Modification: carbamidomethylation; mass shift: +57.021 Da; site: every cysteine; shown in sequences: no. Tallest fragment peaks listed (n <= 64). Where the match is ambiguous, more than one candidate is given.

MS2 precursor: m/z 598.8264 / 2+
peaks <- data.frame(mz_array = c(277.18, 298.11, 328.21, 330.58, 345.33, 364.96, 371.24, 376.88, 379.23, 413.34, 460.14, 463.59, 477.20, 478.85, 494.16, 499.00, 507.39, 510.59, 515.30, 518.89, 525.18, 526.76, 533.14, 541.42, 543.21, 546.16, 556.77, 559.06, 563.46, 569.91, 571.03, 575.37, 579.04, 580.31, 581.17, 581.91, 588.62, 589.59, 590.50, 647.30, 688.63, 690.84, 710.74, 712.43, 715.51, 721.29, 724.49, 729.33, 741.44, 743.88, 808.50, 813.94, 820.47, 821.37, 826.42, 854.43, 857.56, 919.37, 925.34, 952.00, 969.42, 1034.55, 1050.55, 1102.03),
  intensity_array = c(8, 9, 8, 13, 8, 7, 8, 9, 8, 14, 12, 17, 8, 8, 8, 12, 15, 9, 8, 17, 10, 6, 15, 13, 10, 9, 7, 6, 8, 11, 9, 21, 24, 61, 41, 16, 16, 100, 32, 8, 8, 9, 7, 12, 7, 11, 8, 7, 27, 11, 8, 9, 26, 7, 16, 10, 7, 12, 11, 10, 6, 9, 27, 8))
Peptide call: [Acetyl]-TQVNHVVMVK (0.99)
PTMs: acetylation on the N-terminus; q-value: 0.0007; From protein: Stress-response A/B barrel domain-containing protein (KP509_25G027500, A0A8T2RQQ8); Species: Ceratopteris richardii; Residues the ladder does not order: T1-V3, M8-V9
What each peak is: [(575.37, "y5"), (712.43, "y6"), (826.42, "y7"), (371.24, "b3"), (721.29, "b6"), (820.47, "b7"), (1050.55, "b9"), (808.50, "y7-H2O"), (589.59, "parent-H2O^2+"), (821.37, "b7 iso1")]

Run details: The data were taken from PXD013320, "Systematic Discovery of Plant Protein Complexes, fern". The sample material stems from Ceratopteris richardii. Experimental condition: run type: fraction series; material: frond extract; extract: native extract, size exclusion chromatography. Protease for the digest: trypsin. The peptides were measured on Orbitrap Fusion. Fragment m/z values are accurate only to about 0.5.